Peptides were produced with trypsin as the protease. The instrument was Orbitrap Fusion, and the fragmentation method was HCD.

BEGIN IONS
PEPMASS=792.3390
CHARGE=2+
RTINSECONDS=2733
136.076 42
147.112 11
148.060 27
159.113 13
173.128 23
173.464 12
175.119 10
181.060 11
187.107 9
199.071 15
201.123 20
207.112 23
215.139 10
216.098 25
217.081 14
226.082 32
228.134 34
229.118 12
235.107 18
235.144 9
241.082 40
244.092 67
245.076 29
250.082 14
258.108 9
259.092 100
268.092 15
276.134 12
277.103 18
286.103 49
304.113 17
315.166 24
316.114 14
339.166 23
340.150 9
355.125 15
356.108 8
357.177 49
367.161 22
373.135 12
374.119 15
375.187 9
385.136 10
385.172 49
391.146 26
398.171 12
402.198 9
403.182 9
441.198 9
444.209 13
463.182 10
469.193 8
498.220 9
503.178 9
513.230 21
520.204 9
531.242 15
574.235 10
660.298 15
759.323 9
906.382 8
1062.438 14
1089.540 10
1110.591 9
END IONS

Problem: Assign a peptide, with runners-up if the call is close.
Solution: ESSVQFDEASLNEE
Est. probability: 0.99

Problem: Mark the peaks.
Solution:
148.060  y1
199.071  b2-H2O
217.081  b2
259.092  y2-H2O
277.103  y2
286.103  b3-H2O
304.113  b3
315.166  int. SVQ
316.114  int. DEA
339.166  int. LNE-H2O
357.177  int. LNE
373.135  y3-H2O
374.119  y3-NH3
375.187  a4
385.172  b4-H2O
391.146  y3
402.198  int. SSVQ
403.182  b4
444.209  int. SLNE
463.182  int. FDEA
513.230  b5-H2O
520.204  int. QFDE
531.242  b5
574.235  y5-NH3
660.298  b6-H2O
1062.438  b10-H2O

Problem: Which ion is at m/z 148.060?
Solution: The signal at m/z 148.060 is annotated y1: the last residue (E), charge 1+.

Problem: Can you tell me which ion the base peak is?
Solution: m/z 259.092 represents y2-H2O, namely the last 2 residues (EE), charge 1+ after loss of water.